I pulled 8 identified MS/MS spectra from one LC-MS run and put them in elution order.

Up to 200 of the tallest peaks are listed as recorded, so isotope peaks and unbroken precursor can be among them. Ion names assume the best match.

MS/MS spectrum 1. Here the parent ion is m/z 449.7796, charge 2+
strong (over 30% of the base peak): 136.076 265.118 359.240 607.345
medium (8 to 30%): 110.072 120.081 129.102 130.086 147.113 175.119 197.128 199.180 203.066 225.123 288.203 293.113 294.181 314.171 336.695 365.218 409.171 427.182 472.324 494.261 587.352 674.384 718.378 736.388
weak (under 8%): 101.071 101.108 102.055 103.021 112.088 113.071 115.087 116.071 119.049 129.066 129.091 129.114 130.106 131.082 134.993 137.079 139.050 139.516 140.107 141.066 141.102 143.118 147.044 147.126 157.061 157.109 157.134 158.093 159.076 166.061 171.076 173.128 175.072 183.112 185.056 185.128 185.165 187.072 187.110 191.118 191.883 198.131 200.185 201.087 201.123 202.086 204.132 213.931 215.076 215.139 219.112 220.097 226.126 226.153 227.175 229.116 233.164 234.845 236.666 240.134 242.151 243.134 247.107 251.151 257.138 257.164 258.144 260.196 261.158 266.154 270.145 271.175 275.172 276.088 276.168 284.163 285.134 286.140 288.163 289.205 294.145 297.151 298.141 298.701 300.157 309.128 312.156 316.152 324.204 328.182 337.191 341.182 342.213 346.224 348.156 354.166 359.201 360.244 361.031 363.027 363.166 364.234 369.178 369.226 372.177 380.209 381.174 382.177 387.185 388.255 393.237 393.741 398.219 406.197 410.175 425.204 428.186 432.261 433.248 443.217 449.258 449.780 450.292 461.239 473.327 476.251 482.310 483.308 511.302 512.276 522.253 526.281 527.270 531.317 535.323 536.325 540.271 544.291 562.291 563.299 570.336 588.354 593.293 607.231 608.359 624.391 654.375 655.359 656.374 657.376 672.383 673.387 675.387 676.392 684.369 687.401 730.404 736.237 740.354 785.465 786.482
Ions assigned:
| m/z | ion |
|---|---|
| 101.071 | immonium Q |
| 101.108 | immonium K |
| 110.072 | immonium H |
| 120.081 | immonium F |
| 129.102 | y1-H2O+ |
| 130.086 | y1-NH3+ |
| 130.106 | y1-H2O+ isotope |
| 147.113 | y1+ |
| 199.180 | a2+ |
| 200.185 | a2+ isotope |
| 227.175 | b2+ |
| 258.144 | y2-NH3+ |
| 275.172 | y2+ |
| 328.182 | y5-NH3++ |
| 336.695 | y5++ |
| 346.224 | b3-H2O+ |
| 364.234 | b3+ |
| 388.255 | y3+ |
| 393.237 | y6++ |
| 393.741 | y6++ isotope |
| 449.780 | prec++ |
| 483.308 | a4+ |
| 511.302 | b4+ |
| 535.323 | y4+ |
| 536.325 | y4+ isotope |
| 624.391 | b5+ |
| 655.359 | y5-NH3+ |
| 672.383 | y5+ |
| 673.387 | y5+ isotope |
| 785.465 | y6+ |
Putative peptide: LLHFIQK [85%]
Mods: none

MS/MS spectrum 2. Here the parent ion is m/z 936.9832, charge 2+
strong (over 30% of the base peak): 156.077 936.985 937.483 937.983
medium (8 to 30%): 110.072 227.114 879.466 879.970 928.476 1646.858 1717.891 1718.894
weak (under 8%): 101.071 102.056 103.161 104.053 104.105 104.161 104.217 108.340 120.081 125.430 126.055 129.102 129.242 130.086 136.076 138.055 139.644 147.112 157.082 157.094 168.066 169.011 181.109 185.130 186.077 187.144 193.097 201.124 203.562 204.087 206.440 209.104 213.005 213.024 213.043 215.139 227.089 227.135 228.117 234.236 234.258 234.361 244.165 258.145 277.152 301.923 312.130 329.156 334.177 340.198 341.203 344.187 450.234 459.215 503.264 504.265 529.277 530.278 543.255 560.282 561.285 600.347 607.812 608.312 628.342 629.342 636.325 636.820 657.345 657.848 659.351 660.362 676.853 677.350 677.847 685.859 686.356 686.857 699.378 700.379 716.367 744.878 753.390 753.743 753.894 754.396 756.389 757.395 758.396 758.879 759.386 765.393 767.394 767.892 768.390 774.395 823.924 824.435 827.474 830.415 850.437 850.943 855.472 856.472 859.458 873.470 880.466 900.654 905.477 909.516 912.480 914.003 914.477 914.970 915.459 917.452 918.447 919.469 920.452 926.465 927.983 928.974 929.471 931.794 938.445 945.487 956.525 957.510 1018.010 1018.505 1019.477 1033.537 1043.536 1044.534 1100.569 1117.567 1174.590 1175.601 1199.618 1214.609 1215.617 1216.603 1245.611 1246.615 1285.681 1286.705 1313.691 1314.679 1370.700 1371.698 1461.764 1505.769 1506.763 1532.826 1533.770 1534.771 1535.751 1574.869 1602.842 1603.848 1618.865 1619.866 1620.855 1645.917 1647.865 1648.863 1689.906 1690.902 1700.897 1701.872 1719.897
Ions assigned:
| m/z | ion |
|---|---|
| 110.072 | immonium H |
| 136.076 | immonium Y |
| 156.077 | y1+ |
| 157.082 | y1+ isotope |
| 185.130 | internal-LA |
| 201.124 | internal-IS |
| 209.104 | y2-H2O+ |
| 227.114 | y2+ |
| 228.117 | y2+ isotope |
| 258.145 | internal-SVA |
| 312.130 | b3-NH3+ |
| 329.156 | b3+ |
| 334.177 | internal-GYL |
| 340.198 | y3+ |
| 341.203 | y3+ isotope |
| 503.264 | y4+ |
| 504.265 | y4+ isotope |
| 529.277 | b5+ |
| 560.282 | y5+ |
| 561.285 | y5+ isotope |
| 600.347 | a6+ |
| 607.812 | b13++ |
| 608.312 | b13++ isotope |
| 628.342 | b6+ |
| 629.342 | b6+ isotope |
| 657.345 | b14++ |
| 657.848 | b14++ isotope |
| 659.351 | y6+ |
| 676.853 | b15-H2O++ |
| 677.350 | b15-H2O++ isotope |
| 677.847 | b15-H2O++ 2nd isotope |
| 685.859 | b15++ |
| 686.356 | b15++ isotope |
| 686.857 | b15++ 2nd isotope |
| 699.378 | b7+ |
| 700.379 | b7+ isotope |
| 716.367 | y15++ |
| 756.389 | b8+ |
| 757.395 | b8+ isotope |
| 758.396 | b16-H2O++ |
| 758.879 | b16-NH3++ |
| 759.386 | b16-NH3++ isotope |
| 767.394 | b16++ |
| 767.892 | b16++ isotope |
| 768.390 | b16++ 2nd isotope |
| 823.924 | b17++ |
| 827.474 | a9+ |
| 830.415 | y8+ |
| 850.437 | b18-H2O++ |
| 850.943 | y17++ |
| 855.472 | b9+ |
| 856.472 | b9+ isotope |
| 859.458 | b18++ |
| 879.466 | y18++ |
| 879.970 | y18++ isotope |
| 880.466 | y18++ 2nd isotope |
| 917.452 | y9+ |
| 927.983 | prec-H2O++ |
| 928.476 | prec-NH3++ |
| 928.974 | prec-NH3++ isotope |
| 929.471 | prec-NH3++ 2nd isotope |
| 936.985 | prec++ |
| 937.483 | prec++ isotope |
| 937.983 | prec++ 2nd isotope |
| 956.525 | b10+ |
| 1018.505 | y10+ |
| 1043.536 | b11+ |
| 1044.534 | b11+ isotope |
| 1100.569 | b12+ |
| 1117.567 | y11+ |
| 1174.590 | y12+ |
| 1175.601 | y12+ isotope |
| 1214.609 | b13+ |
| 1215.617 | b13+ isotope |
| 1245.611 | y13+ |
| 1246.615 | y13+ isotope |
| 1285.681 | a14+ |
| 1313.691 | b14+ |
| 1370.700 | b15+ |
| 1371.698 | b15+ isotope |
| 1505.769 | a16+ |
| 1506.763 | a16+ isotope |
| 1533.770 | b16+ |
| 1534.771 | b16+ isotope |
| 1618.865 | a17+ |
| 1619.866 | a17+ isotope |
| 1646.858 | b17+ |
| 1647.865 | b17+ isotope |
| 1648.863 | b17+ 2nd isotope |
| 1700.897 | y17+ |
| 1717.891 | b18+ |
| 1718.894 | b18+ isotope |
| 1719.897 | b18+ 2nd isotope |
Putative peptide: DGRISVAGVTSGNVGYLAH [99%]
Mods: none
Taxon: Mus musculus

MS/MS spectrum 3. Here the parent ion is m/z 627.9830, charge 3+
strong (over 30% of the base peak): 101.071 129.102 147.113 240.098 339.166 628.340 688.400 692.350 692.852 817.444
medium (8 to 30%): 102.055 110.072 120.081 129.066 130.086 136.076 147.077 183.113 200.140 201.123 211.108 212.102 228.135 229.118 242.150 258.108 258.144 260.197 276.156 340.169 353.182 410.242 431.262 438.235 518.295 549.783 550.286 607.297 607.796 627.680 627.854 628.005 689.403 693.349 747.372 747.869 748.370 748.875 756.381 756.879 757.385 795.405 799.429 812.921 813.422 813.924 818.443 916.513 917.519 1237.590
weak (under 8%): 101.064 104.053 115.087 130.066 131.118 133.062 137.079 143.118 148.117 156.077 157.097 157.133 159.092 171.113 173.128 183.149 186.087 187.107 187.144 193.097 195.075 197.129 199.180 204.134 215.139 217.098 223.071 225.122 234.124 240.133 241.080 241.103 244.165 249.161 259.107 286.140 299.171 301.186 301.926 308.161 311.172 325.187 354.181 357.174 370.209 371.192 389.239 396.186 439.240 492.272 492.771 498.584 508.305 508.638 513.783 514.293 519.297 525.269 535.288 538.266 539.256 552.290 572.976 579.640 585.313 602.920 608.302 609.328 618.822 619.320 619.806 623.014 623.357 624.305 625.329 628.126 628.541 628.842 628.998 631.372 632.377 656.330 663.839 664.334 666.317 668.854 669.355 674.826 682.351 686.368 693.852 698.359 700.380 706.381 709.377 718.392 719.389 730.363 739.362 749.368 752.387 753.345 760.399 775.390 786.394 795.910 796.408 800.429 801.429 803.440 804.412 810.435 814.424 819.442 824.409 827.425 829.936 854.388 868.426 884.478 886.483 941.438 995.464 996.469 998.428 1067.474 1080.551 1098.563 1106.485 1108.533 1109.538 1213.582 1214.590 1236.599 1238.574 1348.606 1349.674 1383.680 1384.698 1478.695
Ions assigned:
| m/z | ion |
|---|---|
| 101.071 | immonium Q |
| 102.055 | a1+ |
| 120.081 | immonium F |
| 129.102 | y1-H2O+ |
| 130.066 | y2-NH3++ |
| 130.086 | y1-NH3+ |
| 136.076 | immonium Y |
| 137.079 | immonium Y isotope |
| 147.113 | y1+ |
| 148.117 | y1+ isotope |
| 240.098 | b2-H2O+ |
| 241.080 | b2-NH3+ |
| 241.103 | b2-H2O+ isotope |
| 258.108 | b2+ |
| 258.144 | y2-H2O+ |
| 276.156 | y2+ |
| 286.140 | internal-GLN(deam) |
| 299.171 | internal-LQG |
| 353.182 | b3-H2O+ |
| 370.209 | internal-QLQ |
| 371.192 | b3+ |
| 389.239 | y3+ |
| 492.272 | y8++ |
| 492.771 | y8++ isotope |
| 538.266 | b5-H2O+ |
| 549.783 | y9++ |
| 550.286 | y9++ isotope |
| 607.297 | y10++ |
| 607.796 | y10++ isotope |
| 608.302 | y10++ 2nd isotope |
| 609.328 | y5+ |
| 663.839 | y11++ |
| 664.334 | y11++ isotope |
| 692.350 | y12++ |
| 692.852 | y12++ isotope |
| 693.349 | y12++ 2nd isotope |
| 693.852 | y12++ 3rd isotope |
| 747.372 | y13-H2O++ |
| 747.869 | y13-NH3++ |
| 748.370 | y13-NH3++ isotope |
| 748.875 | y13-NH3++ 2nd isotope |
| 756.381 | y13++ |
| 756.879 | y13++ isotope |
| 757.385 | y13++ 2nd isotope |
| 804.412 | y14-NH3++ |
| 812.921 | y14++ |
| 813.422 | y14++ isotope |
| 813.924 | y14++ 2nd isotope |
| 814.424 | y14++ 3rd isotope |
| 827.425 | y7+ |
| 868.426 | b15++ |
| 1080.551 | y9-H2O+ |
| 1098.563 | y9+ |
| 1213.582 | y10+ |
| 1214.590 | y10+ isotope |
| 1383.680 | y12+ |
Putative peptide: EQLQGLN(deam)DRFAGYIEK [99%]
Mods: deamidation on N7
Taxon: Mus musculus

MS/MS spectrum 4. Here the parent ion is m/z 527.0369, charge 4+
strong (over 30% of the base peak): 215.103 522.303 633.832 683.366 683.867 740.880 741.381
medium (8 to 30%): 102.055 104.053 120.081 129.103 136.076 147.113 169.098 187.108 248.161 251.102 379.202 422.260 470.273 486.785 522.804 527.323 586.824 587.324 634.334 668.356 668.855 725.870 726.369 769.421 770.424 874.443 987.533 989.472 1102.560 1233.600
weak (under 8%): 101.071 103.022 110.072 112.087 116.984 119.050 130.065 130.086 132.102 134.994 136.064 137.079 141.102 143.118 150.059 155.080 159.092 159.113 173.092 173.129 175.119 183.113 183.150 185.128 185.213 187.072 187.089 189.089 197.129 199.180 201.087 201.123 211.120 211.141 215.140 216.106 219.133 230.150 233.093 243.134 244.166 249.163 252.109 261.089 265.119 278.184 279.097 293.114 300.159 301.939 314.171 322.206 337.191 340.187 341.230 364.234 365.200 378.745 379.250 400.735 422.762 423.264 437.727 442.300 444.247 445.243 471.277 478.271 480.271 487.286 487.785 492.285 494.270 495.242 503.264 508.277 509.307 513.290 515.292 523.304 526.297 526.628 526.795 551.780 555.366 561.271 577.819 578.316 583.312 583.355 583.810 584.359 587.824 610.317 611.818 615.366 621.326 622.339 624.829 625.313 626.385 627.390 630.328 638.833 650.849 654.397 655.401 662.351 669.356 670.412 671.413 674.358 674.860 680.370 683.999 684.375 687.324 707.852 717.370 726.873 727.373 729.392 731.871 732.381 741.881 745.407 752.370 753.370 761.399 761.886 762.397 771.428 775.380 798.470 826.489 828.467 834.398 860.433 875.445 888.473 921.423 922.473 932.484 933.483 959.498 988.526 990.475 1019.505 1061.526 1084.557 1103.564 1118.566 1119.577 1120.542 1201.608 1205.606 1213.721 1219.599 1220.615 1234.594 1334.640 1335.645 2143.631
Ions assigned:
| m/z | ion |
|---|---|
| 101.071 | immonium Q |
| 102.055 | immonium E |
| 112.087 | immonium R-NH3 |
| 136.076 | immonium Y |
| 137.079 | immonium Y isotope |
| 175.119 | y1+ |
| 211.120 | b2-NH3+ |
| 215.140 | y5+++ |
| 314.171 | internal-ELA |
| 322.206 | y5++ |
| 341.230 | b3+ |
| 378.745 | y6++ |
| 379.250 | y6++ isotope |
| 422.260 | y7++ |
| 422.762 | y7++ isotope |
| 423.264 | y7++ 2nd isotope |
| 470.273 | b4+ |
| 471.277 | b4+ isotope |
| 478.271 | y8-NH3++ |
| 486.785 | y8++ |
| 487.286 | y8++ isotope |
| 487.785 | y8++ 2nd isotope |
| 522.303 | y9++ |
| 522.804 | y9++ isotope |
| 523.304 | y9++ 2nd isotope |
| 555.366 | a5+ |
| 577.819 | y10-H2O++ |
| 578.316 | y10-H2O++ isotope |
| 583.355 | b5+ |
| 584.359 | b5+ isotope |
| 586.824 | y10++ |
| 587.324 | y10++ isotope |
| 587.824 | y10++ 2nd isotope |
| 654.397 | b6+ |
| 655.401 | b6+ isotope |
| 668.356 | y11++ |
| 668.855 | y11++ isotope |
| 669.356 | y11++ 2nd isotope |
| 725.870 | y12++ |
| 726.369 | y12++ isotope |
| 726.873 | y12++ 2nd isotope |
| 727.373 | y12++ 3rd isotope |
| 769.421 | b7+ |
| 770.424 | b7+ isotope |
| 771.428 | b7+ 2nd isotope |
| 826.489 | y7-NH3+ |
| 932.484 | b8+ |
| 933.483 | b8+ isotope |
| 1061.526 | b9+ |
Putative peptide: ARLELADYEAESLARLQR selected as M+1 [99%]
Mods: none
Taxon: Mus musculus

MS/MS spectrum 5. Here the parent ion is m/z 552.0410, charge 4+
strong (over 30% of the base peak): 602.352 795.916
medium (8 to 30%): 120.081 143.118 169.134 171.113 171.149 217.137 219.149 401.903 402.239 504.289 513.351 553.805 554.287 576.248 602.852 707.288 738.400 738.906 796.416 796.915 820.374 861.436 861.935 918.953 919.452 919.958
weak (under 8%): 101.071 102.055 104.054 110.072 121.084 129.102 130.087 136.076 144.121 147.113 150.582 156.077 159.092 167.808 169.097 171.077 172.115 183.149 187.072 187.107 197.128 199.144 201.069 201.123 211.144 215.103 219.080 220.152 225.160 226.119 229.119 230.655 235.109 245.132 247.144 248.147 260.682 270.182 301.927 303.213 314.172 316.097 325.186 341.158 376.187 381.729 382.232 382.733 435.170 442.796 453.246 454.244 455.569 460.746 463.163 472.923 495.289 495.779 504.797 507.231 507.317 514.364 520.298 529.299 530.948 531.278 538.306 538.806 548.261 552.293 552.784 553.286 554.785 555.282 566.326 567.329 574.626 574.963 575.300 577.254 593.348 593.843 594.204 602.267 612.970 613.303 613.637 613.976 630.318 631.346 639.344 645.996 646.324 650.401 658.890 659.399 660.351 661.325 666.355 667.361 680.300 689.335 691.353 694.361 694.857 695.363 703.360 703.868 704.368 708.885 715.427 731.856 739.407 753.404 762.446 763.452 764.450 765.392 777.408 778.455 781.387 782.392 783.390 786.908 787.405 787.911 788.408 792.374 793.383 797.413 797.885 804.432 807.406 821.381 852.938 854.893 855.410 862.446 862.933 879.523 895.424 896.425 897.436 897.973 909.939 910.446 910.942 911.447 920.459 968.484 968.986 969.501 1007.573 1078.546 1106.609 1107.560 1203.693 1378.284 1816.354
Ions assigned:
| m/z | ion |
|---|---|
| 101.071 | immonium Q |
| 102.055 | immonium E |
| 104.054 | immonium M |
| 120.081 | immonium F |
| 121.084 | immonium F isotope |
| 129.102 | y1-H2O+ |
| 130.087 | y1-NH3+ |
| 143.118 | a2+ |
| 144.121 | a2+ isotope |
| 147.113 | y1+ |
| 171.113 | b2+ |
| 270.182 | b3+ |
| 314.172 | internal-VVD |
| 442.796 | y7++ |
| 507.317 | y8++ |
| 530.948 | y13+++ |
| 531.278 | y13+++ isotope |
| 574.626 | y14+++ |
| 574.963 | y14+++ isotope |
| 575.300 | y14+++ 2nd isotope |
| 612.970 | y15+++ |
| 613.303 | y15+++ isotope |
| 613.637 | y15+++ 2nd isotope |
| 613.976 | y15+++ 3rd isotope |
| 645.996 | y16+++ |
| 738.400 | y12++ |
| 738.906 | y12++ isotope |
| 739.407 | y12++ 2nd isotope |
| 786.908 | y13-H2O++ |
| 787.405 | y13-NH3++ |
| 787.911 | y13-NH3++ isotope |
| 788.408 | y13-NH3++ 2nd isotope |
| 795.916 | y13++ |
| 796.416 | y13++ isotope |
| 796.915 | y13++ 2nd isotope |
| 797.413 | y13++ 3rd isotope |
| 861.436 | y14++ |
| 861.935 | y14++ isotope |
| 909.939 | y15-H2O++ |
| 910.446 | y15-H2O++ isotope |
| 910.942 | y15-H2O++ 2nd isotope |
| 911.447 | y15-H2O++ 3rd isotope |
| 918.953 | y15++ |
| 919.452 | y15++ isotope |
| 919.958 | y15++ 2nd isotope |
| 920.459 | y15++ 3rd isotope |
| 968.484 | y16++ |
| 968.986 | y16++ isotope |
Putative peptide: GLVVDMN(deam)GFEEERRLAQLK [90%]
Mods: deamidation on N7
Taxon: Mus musculus

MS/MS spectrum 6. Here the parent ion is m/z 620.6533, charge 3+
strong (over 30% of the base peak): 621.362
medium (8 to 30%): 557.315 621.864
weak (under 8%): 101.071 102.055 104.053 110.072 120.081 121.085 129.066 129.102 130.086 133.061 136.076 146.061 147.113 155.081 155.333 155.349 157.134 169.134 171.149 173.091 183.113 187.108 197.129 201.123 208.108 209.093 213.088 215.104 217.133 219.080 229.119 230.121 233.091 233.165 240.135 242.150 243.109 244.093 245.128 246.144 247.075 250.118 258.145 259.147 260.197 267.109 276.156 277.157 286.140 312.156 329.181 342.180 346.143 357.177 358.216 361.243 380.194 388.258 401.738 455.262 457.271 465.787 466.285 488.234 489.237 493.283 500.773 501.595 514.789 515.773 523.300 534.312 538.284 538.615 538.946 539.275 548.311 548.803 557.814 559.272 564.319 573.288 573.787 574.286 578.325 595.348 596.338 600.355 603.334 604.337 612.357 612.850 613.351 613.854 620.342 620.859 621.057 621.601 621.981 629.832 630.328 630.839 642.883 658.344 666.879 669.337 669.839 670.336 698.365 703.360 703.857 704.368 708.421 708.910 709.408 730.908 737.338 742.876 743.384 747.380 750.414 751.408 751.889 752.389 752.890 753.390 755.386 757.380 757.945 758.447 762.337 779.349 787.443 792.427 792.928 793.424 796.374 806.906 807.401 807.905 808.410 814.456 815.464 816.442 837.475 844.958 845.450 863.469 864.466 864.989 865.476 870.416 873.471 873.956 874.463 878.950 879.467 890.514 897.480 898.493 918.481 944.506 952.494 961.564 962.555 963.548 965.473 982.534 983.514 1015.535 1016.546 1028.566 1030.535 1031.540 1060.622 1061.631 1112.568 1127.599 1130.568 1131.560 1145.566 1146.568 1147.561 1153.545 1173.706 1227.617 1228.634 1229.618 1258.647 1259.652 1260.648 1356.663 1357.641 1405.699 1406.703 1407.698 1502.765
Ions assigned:
| m/z | ion |
|---|---|
| 101.071 | immonium Q |
| 102.055 | immonium E |
| 120.081 | immonium F |
| 121.085 | immonium F isotope |
| 129.102 | y1-H2O+ |
| 130.086 | y1-NH3+ |
| 147.113 | y1+ |
| 201.123 | a2+ |
| 229.119 | b2+ |
| 230.121 | b2+ isotope |
| 258.145 | y2-H2O+ |
| 259.147 | y2-H2O+ isotope |
| 276.156 | y2+ |
| 277.157 | y2+ isotope |
| 329.181 | a3+ |
| 357.177 | b3+ |
| 358.216 | internal-PFI |
| 455.262 | y8-H2O++ |
| 488.234 | y4+ |
| 489.237 | y4+ isotope |
| 501.595 | y13+++ |
| 515.773 | y9++ |
| 559.272 | y5+ |
| 573.288 | y10++ |
| 573.787 | y10++ isotope |
| 574.286 | y10++ 2nd isotope |
| 629.832 | y11++ |
| 630.328 | y11++ isotope |
| 658.344 | y6+ |
| 703.360 | y12++ |
| 703.857 | y12++ isotope |
| 742.876 | y13-H2O++ |
| 743.384 | y13-H2O++ isotope |
| 751.889 | y13++ |
| 752.389 | y13++ isotope |
| 752.890 | y13++ 2nd isotope |
| 753.390 | y13++ 3rd isotope |
| 806.906 | y14-H2O++ |
| 807.401 | y14-NH3++ |
| 807.905 | y14-NH3++ isotope |
| 808.410 | y14-NH3++ 2nd isotope |
| 1030.535 | y9+ |
| 1031.540 | y9+ isotope |
| 1145.566 | y10+ |
| 1146.568 | y10+ isotope |
| 1258.647 | y11+ |
| 1259.652 | y11+ isotope |
| 1260.648 | y11+ 2nd isotope |
| 1502.765 | y13+ |
Putative peptide: LDQPFIDCIRVAPDEK selected as M+1 [99%]
Mods: none
Taxon: Mus musculus

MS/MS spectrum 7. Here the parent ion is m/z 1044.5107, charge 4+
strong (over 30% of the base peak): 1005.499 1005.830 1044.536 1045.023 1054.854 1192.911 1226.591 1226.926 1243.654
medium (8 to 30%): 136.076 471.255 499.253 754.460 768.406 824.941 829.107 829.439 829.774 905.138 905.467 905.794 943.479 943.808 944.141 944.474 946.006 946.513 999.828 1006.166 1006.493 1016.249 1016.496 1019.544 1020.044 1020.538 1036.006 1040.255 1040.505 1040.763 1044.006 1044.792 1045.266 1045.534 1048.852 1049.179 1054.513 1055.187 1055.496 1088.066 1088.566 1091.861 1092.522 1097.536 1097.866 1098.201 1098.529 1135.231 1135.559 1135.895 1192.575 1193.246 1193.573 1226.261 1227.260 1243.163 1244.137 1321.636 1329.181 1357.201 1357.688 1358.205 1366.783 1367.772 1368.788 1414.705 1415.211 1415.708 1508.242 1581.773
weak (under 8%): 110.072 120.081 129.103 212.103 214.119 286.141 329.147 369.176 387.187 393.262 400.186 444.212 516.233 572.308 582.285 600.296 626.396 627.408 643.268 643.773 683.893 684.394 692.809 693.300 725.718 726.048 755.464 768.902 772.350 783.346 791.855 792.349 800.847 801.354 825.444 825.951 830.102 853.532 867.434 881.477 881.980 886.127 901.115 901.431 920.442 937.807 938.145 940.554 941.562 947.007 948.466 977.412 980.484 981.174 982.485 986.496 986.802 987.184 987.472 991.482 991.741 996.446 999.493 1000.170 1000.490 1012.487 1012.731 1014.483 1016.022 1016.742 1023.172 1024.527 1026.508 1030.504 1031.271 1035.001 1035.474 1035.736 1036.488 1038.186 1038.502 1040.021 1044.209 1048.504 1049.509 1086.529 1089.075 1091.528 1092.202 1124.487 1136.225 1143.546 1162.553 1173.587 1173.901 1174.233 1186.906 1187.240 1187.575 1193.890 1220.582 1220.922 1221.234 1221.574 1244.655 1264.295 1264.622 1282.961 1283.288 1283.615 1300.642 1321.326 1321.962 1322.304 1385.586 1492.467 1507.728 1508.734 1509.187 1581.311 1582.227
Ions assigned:
| m/z | ion |
|---|---|
| 110.072 | immonium H |
| 120.081 | immonium F |
| 129.103 | y1-H2O+ |
| 136.076 | immonium Y |
| 214.119 | b3+ |
| 286.141 | internal-N(deam)GL |
| 329.147 | b4+ |
| 387.187 | internal-N(deam)GLT |
| 393.262 | y7++ |
| 471.255 | a6+ |
| 499.253 | b6+ |
| 572.308 | a7+ |
| 582.285 | b7-H2O+ |
| 600.296 | b7+ |
| 725.718 | y19+++ |
| 726.048 | y19+++ isotope |
| 768.406 | y14++ |
| 768.902 | y14++ isotope |
| 772.350 | b9+ |
| 824.941 | y15++ |
| 825.444 | y15++ isotope |
| 825.951 | y15++ 2nd isotope |
| 829.107 | y22+++ |
| 829.439 | y22+++ isotope |
| 829.774 | y22+++ 2nd isotope |
| 830.102 | y22+++ 3rd isotope |
| 867.434 | b10-H2O+ |
| 881.477 | y16++ |
| 881.980 | y16++ isotope |
| 886.127 | y24+++ |
| 905.138 | y25+++ |
| 905.467 | y25+++ isotope |
| 905.794 | y25+++ 2nd isotope |
| 946.006 | y17++ |
| 946.513 | y17++ isotope |
| 947.007 | y17++ 2nd isotope |
| 1014.483 | b11+ |
| 1019.544 | y18++ |
| 1020.044 | y18++ isotope |
| 1020.538 | y18++ 2nd isotope |
| 1040.021 | prec-NH3++++ |
| 1088.066 | y19++ |
| 1088.566 | y19++ isotope |
| 1089.075 | y19++ 2nd isotope |
| 1143.546 | b12-H2O+ |
| 1243.163 | y22++ |
| 1357.201 | y25++ |
Putative peptide: GGVN(deam)GLTGDLEFGENGGNPNVHFEILGTNYGEELGRGVRK selected as M+1 [90%]
Mods: deamidation on N4
Taxon: Mus musculus

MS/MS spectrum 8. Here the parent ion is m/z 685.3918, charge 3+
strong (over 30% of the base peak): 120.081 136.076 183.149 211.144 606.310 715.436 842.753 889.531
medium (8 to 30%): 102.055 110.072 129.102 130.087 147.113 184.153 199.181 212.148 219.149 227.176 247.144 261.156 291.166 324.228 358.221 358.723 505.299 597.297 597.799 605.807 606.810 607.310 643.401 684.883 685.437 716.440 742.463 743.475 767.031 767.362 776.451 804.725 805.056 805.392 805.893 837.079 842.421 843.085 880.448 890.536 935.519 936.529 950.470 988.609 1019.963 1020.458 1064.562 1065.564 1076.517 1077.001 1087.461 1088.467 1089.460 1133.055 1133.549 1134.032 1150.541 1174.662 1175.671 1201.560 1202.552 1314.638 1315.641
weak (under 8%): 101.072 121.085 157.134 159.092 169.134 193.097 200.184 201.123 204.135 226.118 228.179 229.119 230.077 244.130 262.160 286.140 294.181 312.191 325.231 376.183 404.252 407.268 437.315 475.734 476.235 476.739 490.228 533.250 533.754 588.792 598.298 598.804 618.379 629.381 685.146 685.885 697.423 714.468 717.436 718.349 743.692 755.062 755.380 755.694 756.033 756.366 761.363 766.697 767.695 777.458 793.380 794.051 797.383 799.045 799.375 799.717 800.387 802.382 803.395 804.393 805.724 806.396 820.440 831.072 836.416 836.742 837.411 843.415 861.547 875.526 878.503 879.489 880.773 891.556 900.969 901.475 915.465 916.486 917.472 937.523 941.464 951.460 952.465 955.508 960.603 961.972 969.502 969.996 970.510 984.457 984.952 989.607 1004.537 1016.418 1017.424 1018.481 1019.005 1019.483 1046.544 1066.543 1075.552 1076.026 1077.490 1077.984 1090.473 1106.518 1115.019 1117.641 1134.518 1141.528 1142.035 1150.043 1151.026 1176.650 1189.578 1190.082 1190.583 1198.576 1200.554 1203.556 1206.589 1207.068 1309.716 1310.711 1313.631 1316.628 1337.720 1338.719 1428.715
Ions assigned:
| m/z | ion |
|---|---|
| 102.055 | immonium E |
| 120.081 | immonium F |
| 121.085 | immonium F isotope |
| 129.102 | y1-H2O+ |
| 130.087 | y1-NH3+ |
| 136.076 | immonium Y |
| 147.113 | y1+ |
| 183.149 | a2+ |
| 184.153 | a2+ isotope |
| 201.123 | internal-IS |
| 204.135 | y2+ |
| 211.144 | b2+ |
| 212.148 | b2+ isotope |
| 219.149 | internal-VF-CO |
| 229.119 | internal-VE |
| 247.144 | internal-VF |
| 286.140 | internal-VEG |
| 291.166 | y3+ |
| 294.181 | internal-PLT-H2O |
| 312.191 | internal-PLT |
| 358.221 | y7++ |
| 358.723 | y7++ isotope |
| 404.252 | y4+ |
| 505.299 | y5+ |
| 618.379 | y6+ |
| 629.381 | internal-PRYIV |
| 697.423 | y7-H2O+ |
| 714.468 | a6+ |
| 715.436 | y7+ |
| 716.440 | y7+ isotope |
| 717.436 | y7+ 2nd isotope |
| 742.463 | b6+ |
| 776.451 | internal-PRYIVF |
| 777.458 | internal-PRYIVF isotope |
| 878.503 | y8+ |
| 889.531 | b7+ |
| 890.536 | b7+ isotope |
| 935.519 | y9+ |
| 936.529 | y9+ isotope |
| 1046.544 | y10-H2O+ |
| 1064.562 | y10+ |
| 1065.564 | y10+ isotope |
| 1117.641 | b9+ |
| 1174.662 | b10+ |
| 1175.671 | b10+ isotope |
| 1310.711 | y12+ |
| 1337.720 | b11+ |
| 1338.719 | b11+ isotope |
Putative peptide: IPRYIVFVEGYPLTISGK selected as M+2 [99%]
Mods: none
Taxon: Mus musculus

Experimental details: Sampled organism(s): Mus musculus. Label-free total protein approach proteomics comparing young (1 month) and aged (22 month) mouse brains. Hippocampus, frontal cortex and cerebellum from five animals per age group were analysed to assess age-related changes in energy metabolism and neurotransmission proteins. Sample conditions: strain: C57BL/10J; extract: SDS lysate, MED FASP LysC and trypsin digest. The protein sample was treated with trypsin for digestion. The instrument was Q Exactive HF, and the fragmentation method was HCD.